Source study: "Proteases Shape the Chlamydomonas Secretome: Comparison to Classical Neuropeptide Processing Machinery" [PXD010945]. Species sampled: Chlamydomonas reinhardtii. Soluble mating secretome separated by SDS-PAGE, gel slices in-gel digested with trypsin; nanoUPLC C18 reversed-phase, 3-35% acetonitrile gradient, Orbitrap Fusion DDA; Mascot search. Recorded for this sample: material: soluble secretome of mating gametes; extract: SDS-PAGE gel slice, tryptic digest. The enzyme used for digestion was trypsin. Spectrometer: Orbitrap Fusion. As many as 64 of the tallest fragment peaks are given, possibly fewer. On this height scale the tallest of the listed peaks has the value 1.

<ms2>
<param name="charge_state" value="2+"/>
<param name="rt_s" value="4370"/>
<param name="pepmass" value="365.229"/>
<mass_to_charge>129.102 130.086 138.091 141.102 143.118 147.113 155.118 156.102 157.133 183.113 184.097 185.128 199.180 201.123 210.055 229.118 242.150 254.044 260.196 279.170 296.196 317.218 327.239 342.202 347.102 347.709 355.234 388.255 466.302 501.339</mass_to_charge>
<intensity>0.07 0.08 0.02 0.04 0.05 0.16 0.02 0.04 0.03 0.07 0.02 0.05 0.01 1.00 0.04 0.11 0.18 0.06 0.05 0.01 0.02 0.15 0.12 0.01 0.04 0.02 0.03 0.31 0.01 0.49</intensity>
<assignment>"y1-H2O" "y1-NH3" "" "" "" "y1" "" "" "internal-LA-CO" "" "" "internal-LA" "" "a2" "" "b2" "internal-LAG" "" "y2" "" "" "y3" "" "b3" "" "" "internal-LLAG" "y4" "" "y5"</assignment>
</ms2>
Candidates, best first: {"DLLAGIK": 0.50, "DIIAGIK": 0.50}